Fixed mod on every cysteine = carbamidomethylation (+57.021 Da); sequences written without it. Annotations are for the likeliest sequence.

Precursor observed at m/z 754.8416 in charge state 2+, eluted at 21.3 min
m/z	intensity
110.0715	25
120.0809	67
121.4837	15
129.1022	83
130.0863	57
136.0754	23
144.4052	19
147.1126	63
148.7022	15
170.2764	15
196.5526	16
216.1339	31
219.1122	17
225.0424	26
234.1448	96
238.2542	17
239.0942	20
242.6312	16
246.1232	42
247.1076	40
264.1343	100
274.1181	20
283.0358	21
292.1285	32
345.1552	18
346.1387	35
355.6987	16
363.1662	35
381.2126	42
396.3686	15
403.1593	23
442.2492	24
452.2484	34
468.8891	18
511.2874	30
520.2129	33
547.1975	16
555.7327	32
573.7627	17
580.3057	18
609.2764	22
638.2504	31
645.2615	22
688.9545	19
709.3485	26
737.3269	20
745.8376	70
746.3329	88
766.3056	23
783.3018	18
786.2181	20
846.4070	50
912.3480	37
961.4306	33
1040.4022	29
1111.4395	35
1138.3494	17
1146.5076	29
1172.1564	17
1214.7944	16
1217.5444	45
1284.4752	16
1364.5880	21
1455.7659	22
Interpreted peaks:
147.11	y1
234.14	y2
381.21	y3
452.25	y4
580.31	y5
709.35	y6
846.41	y7
961.43	y8
1146.51	y10
573.76	y10++
1217.54	y11
609.28	y11++
292.13	b2
363.17	b3
129.10	y1-H2O
130.09	y1-NH3
216.13	y2-H2O
274.12	b2-H2O
345.16	b3-H2O
346.14	b3-NH3
403.16	b4-NH3
645.26	b6-H2O
783.30	b7-NH3
912.35	b8-NH3
1040.40	b9-NH3
520.21	b9-H2O++
1111.44	b10-NH3
555.73	b10-H2O++
264.13	a2
745.84	precursor-H2O++
746.33	precursor-NH3++
219.11	internal AF
110.07	imm(H)
120.08	imm(F)
136.08	imm(Y)
Peptide matches:
1) QYAGQDHEQAFSK: 0.99
Modifications: none | Mass error: -0.3 ppm | Explained intensity: 70% | Backbone bonds with an ion: 10 of 12 | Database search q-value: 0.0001 | Source protein: Sigma non-opioid intracellular receptor 1 (SIGMAR1, A0A671VYF9) | Residues: 46-58 | Protein's organism: Sparus aurata | Measured neutral mass: 1507.669 Da

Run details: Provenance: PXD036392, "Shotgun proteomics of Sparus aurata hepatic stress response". The sample was taken from Sparus aurata. Sample details: material: liver; trial: net handling; time: 45 days. Digest: trypsin. Tandem mass spectra were obtained on Q Exactive.